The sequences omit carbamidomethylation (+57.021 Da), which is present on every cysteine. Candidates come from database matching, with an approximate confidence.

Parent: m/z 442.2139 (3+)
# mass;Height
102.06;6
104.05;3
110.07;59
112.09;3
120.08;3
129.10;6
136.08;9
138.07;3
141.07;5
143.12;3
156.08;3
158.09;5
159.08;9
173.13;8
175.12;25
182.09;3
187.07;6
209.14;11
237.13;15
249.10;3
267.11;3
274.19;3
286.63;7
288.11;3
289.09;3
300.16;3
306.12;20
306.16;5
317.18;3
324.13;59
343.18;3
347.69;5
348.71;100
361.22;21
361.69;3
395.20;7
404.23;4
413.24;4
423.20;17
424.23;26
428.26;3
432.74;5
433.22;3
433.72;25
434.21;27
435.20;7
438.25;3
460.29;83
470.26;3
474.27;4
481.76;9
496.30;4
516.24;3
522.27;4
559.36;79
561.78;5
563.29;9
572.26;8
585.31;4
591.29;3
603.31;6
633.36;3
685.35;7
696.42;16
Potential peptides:
1) DDVIEIAAYCR: weak, 50%
2) GGSCSLEHALHR as its M+1 isotope: very weak, 25%
3) another sequence or form: very weak, 25%
Observed mass: 1323.620 Da
Interpreted peaks (first sequence):
y1 175.12
b5 572.26
b6 685.35
y1-NH3 158.09
immonium E 102.06
immonium R-NH3 112.09
immonium Y 136.08

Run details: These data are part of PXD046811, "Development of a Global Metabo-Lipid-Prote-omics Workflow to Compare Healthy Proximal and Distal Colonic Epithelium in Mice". Taxon: Mus musculus. Experimental condition: genotype: wild type; health: healthy. For digestion, trypsin was used. Recorded with HCD fragmentation (instrument: Q Exactive HF-X).